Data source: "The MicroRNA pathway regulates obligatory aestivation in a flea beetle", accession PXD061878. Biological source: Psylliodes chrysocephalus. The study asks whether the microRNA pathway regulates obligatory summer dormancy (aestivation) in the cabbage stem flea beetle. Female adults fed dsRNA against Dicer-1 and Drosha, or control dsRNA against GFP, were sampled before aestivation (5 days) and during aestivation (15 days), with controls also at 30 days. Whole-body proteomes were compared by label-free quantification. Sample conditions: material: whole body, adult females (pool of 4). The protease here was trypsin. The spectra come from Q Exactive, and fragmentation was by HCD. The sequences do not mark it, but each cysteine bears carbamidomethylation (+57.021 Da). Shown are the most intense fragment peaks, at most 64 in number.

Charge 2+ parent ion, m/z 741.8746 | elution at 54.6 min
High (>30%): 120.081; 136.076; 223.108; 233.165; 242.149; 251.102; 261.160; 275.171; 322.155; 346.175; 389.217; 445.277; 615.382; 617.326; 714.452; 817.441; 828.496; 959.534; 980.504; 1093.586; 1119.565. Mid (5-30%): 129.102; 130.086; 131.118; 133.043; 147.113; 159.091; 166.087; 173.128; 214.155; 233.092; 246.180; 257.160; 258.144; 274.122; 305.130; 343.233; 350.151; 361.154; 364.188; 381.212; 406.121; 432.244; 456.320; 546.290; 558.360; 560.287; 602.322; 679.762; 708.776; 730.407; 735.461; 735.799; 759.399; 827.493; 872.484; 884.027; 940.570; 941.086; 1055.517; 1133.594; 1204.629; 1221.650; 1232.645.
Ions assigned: 147.113: y1 | 246.180: y2 | 759.399: y7 | 872.484: y8 | 1133.594: y10 | 350.151: b2 | 129.102: y1-H2O | 130.086: y1-NH3 | 322.155: a2 | 120.081: imm F | 136.076: imm Y | 159.091: imm W
Proposed sequence: WYNFLNAQEAVK [0.90]
Formula: C70H99N17O19
Theoretical neutral mass: 1481.7303 Da
Protein: Bifunctional glutamate/proline--tRNA ligase (PSYICH_LOCUS12295, A0A9P0GDY6)
Residues: 145-156
Precursor neutral mass: 1481.735 Da
Order not shown by the fragments: W1-Y2, N3-F4, N6-A10
Likely interfering peptide: FIQIYSLANGEVK [z=2] - 261.160: b2 | 389.217: b3 | 432.244: y4 | 546.290: y5 | 617.326: y6 | 730.407: y7 | 817.441: y8 | 980.504: y9 | 1093.586: y10 | 1221.650: y11